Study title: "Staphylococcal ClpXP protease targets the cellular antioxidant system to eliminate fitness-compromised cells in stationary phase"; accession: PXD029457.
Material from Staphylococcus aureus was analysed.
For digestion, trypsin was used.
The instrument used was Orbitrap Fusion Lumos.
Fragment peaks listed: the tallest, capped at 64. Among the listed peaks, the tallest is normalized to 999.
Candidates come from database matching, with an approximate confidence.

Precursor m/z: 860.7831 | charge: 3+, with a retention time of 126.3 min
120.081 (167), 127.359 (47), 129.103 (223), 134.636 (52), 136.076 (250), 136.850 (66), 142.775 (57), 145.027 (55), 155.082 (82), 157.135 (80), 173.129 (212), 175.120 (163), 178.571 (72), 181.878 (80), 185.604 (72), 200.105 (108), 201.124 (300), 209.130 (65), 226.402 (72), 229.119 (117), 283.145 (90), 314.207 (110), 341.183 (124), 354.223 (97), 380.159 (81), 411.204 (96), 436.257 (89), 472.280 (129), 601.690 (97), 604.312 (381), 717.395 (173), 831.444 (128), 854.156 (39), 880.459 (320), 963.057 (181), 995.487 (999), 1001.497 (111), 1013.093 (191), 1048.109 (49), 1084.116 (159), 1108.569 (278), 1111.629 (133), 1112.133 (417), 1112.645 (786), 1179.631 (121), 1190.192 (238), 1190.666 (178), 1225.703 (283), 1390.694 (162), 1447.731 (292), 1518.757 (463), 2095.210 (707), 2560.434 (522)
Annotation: 175.120 y(1); 604.312 y(5); 717.395 y(6); 880.459 y(7); 995.487 y(8); 1108.569 y(9); 1390.694 y(12); 1447.731 y(13); 1518.757 y(14); 201.124 b(2); 314.207 b(3); 472.280 b(5); 1190.666 b(13); 173.129 a(2); 155.082 internal GP; 229.119 internal ID; 283.145 internal PNA; 136.076 imm Y
Candidate sequences: {"SLLSAIYGGTVAGPNAIDYISNIDR": 0.99}
Precursor mass error: +1.7 ppm
Share of listed intensity explained: 44%
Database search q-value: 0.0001
Precursor neutral mass: 2579.327 Da